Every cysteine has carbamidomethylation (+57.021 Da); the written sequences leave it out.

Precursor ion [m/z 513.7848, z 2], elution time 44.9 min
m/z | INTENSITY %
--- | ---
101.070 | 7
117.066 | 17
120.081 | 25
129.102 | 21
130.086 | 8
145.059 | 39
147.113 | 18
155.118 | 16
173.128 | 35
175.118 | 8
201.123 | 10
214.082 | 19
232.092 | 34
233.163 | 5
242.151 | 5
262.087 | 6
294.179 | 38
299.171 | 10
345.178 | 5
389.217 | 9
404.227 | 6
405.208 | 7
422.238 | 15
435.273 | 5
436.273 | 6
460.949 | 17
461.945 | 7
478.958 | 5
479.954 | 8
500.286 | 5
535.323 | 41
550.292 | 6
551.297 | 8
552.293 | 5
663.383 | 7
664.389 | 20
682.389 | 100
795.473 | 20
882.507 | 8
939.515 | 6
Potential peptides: {"SGSLFLQFK": 0.99}
Modifications: none
Chemical formula: C49H75N11O13
Theoretical neutral mass: 1025.5546 Da
Matched intensity: 77%
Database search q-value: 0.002
Measured neutral mass: 1025.555 Da
Order taken from the database: none
Labelled peaks: 147.113 = y1, 294.179 = y2, 422.238 = y3, 535.323 = y4, 682.389 = y5, 795.473 = y6, 882.507 = y7, 939.515 = y8, 145.059 = b2, 232.092 = b3, 345.178 = b4, 129.102 = y1-H2O, 130.086 = y1-NH3, 404.227 = y3-H2O, 405.208 = y3-NH3, 214.082 = b3-H2O, 117.066 = a2, 173.128 = internal-SL-CO, 201.123 = internal-SL, 242.151 = internal-LQ, 389.217 = internal-FLQ, 101.070 = imm(Q), 120.081 = imm(F)

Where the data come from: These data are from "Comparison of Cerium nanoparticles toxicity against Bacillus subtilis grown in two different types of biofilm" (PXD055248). Origin (species): Bacillus subtilis. Conditions of this sample: strain: NCIB3610. Proteolysis was carried out with trypsin. Data were collected on Q Exactive.